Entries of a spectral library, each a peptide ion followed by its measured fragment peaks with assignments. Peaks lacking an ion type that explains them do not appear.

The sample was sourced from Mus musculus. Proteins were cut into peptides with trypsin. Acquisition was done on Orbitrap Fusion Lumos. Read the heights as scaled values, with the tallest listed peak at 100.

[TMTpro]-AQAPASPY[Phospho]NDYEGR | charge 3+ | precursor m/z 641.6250
141.102 5 int(AP-CO)
169.097 9 int(AP)
175.119 8 y1+
216.042 5 Imm-Y(ph)
232.140 18 y2+
256.129 7 int(PAS)
305.214 9 tag ion
313.094 8 int(PY[Phospho]-CO)
341.089 10 int(PY[Phospho])
348.256 5 a1+
361.183 6 y3+
376.251 23 b1+
455.132 4 int(PY[Phospho]N)
476.315 5 a2+
504.310 53 b2+
524.246 25 y4+
547.352 13 a3+
570.159 9 int(PY[Phospho]ND)
575.347 84 b3+
639.273 8 y5+
672.400 4 b4+
715.442 6 a5+
743.437 15 b5+
753.315 20 y6+
830.467 8 b6+
996.344 23 y7+
1076.373 11 y8-NH3+
1093.398 100 y8+
1180.429 17 y9+
1233.453 4 y10-H2O+
1251.464 5 y10+
Certainty: high, 99%

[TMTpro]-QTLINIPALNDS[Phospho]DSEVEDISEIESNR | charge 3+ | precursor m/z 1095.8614
141.102 7 int(PA-CO)
169.096 18 int(PA)
175.118 13 y1+
199.071 4 int(SE-H2O)
217.081 6 int(SE)
228.133 7 int(IN)
229.117 4 int(EV)
245.076 5 int(ED)
272.135 5 y2-NH3+
282.180 7 int(IPA)
289.161 4 y2+
305.213 9 tag ion
376.193 18 y3+
396.223 5 int(NIPA)
433.272 21 b1+
488.209 4 y4-NH3+
505.235 26 y4+
511.250 5 int(PALND)
516.309 6 b2-H2O+
534.320 33 b2+
618.319 27 y5+
619.409 9 a3+
629.393 8 b3-H2O+
647.403 67 b3+
732.493 4 a4+
747.362 7 y6+
760.487 46 b4+
834.393 42 y7+
846.534 9 a5+
874.530 100 b5+
947.479 36 y8+
959.620 7 a6+
987.614 54 b6+
1062.505 26 y9+
1155.706 6 b8+
1173.536 4 y10-H2O+
1191.547 29 y10+
1268.786 4 b9+
1290.614 20 y11+
1419.656 6 y12+
1506.688 9 y13+
Certainty: fairly high, 95%

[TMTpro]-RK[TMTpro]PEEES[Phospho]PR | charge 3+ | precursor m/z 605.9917
175.119 29 y1+
254.161 4 y2-H2O+
255.145 8 y2-NH3+
272.171 100 y2+
305.214 6 tag ion
341.193 6 y3-H3PO4+
447.312 4 b2++
461.315 5 b1+
470.236 9 y4-H3PO4+
560.360 5 b4++
599.278 6 y5-H3PO4+
629.341 4 y8-H3PO4++
825.373 12 y7-H3PO4+
1248.755 13 b5+
1377.797 16 b6+
1446.818 87 b7-H3PO4+
Certainty: high, 99%